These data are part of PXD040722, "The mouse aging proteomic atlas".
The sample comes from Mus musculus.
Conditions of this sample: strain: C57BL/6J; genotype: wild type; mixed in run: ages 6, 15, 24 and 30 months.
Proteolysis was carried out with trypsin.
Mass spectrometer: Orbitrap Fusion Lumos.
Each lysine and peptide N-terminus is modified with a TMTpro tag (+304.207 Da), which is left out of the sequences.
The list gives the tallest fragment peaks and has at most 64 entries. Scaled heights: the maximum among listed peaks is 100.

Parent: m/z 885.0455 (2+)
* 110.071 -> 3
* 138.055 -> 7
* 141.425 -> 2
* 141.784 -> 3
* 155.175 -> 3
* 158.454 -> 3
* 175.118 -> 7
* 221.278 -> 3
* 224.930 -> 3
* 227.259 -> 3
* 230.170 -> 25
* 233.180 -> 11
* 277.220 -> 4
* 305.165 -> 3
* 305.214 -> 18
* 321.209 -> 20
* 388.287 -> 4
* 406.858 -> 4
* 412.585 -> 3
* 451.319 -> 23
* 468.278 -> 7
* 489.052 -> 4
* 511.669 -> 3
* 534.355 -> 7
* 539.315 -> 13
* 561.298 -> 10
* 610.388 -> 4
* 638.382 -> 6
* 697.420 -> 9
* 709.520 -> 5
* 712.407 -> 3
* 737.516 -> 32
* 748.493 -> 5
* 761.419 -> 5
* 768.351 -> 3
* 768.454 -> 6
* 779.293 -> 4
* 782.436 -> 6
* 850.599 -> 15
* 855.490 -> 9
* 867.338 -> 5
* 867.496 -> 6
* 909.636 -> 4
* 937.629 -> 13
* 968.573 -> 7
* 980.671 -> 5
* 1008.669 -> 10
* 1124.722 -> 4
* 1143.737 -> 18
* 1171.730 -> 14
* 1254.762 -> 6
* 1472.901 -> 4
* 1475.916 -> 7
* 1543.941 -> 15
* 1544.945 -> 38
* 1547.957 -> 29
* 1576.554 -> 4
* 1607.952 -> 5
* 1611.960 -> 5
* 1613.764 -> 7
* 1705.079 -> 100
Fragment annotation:
m/z 451.319: y1
m/z 761.419: y3
m/z 737.516: b1
m/z 850.599: b2
m/z 937.629: b3
m/z 1008.669: b4
m/z 1171.730: b5
m/z 534.355: y2-CH4SO
m/z 697.420: y3-CH4SO
m/z 768.454: y4-CH4SO
m/z 855.490: y5-CH4SO
m/z 968.573: y6-CH4SO
m/z 1254.762: b6-CH4SO
m/z 709.520: a1
m/z 909.636: a3
m/z 980.671: a4
m/z 1143.737: a5
m/z 305.214: cleaved tag
Match: KISAYM[+15.9949]K (98%)
Modifications: oxidation on M6
Monoisotopic mass: 1768.0739 Da
Share of listed intensity explained: 34%
Cleavages seen: 6 of 6
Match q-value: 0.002
Order not shown by the fragments: none